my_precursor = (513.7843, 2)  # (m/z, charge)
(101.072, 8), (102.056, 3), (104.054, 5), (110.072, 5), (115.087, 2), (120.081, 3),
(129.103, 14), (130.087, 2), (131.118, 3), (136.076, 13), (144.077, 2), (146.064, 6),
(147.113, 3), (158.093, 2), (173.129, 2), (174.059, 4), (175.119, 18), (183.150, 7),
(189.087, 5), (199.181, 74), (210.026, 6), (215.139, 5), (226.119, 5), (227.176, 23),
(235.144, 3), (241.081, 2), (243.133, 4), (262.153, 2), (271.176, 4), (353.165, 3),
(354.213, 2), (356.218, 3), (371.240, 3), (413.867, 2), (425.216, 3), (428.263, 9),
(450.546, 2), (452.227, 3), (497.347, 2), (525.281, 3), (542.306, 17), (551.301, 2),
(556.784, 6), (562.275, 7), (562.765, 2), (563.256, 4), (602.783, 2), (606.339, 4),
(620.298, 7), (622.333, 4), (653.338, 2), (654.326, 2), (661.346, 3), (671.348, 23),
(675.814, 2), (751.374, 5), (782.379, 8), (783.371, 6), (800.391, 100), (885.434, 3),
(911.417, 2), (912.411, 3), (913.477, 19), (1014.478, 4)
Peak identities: 175.119 y1+ | 371.240 y3+ | 428.263 y4+ | 542.306 y5+ | 671.348 y6+ | 800.391 y7+ | 913.477 y8+ | 227.176 b2+ | 356.218 b3+ | 158.093 y1-NH3+ | 354.213 y3-NH3+ | 525.281 y5-NH3+ | 653.338 y6-H2O+ | 654.326 y6-NH3+ | 782.379 y7-H2O+ | 783.371 y7-NH3+ | 199.181 a2+ | 215.139 internal IE-CO | 243.133 internal IE | 102.056 imm(E)
Likeliest peptide: IIEENGPVR
Confidence: 99%
Competing matches: none
Mods: none
Molecular formula: C44H75N13O15
Calculated monoisotopic mass: 1025.5506 Da
Backbone bonds with an ion: 7 of 8
Order not fixed by the main ion series: P7-V8

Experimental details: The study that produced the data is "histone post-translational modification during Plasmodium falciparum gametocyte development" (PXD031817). Sample from Plasmodium falciparum 3D7. Sample conditions: strain: 3D7; material: gametocytes; extract: acid-extracted histones, in-gel digest. The digesting enzyme was trypsin. Analysis was carried out on Q Exactive Plus.